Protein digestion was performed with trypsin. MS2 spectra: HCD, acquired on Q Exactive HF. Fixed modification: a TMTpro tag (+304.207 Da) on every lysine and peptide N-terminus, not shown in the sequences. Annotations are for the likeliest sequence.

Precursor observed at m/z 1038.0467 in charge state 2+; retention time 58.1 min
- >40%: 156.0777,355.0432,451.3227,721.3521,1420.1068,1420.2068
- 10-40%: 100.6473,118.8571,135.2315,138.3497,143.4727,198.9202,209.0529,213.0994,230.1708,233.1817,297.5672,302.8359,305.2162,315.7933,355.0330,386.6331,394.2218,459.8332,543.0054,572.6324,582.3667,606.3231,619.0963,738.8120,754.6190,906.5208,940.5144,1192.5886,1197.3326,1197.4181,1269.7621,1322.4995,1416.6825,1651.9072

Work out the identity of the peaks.
- 451.32: y1+ +K
- 582.37: y2+ +M
- 940.51: y6+
- 606.32: b2+ +WD
- 721.35: b3+ +D
- 1192.59: b8+
- 305.22: whole tag

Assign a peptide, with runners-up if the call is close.
WDDLTEAGVSDMK (0.98)

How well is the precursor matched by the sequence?
theoretical_mz=1038.0342; error=+12.1 ppm.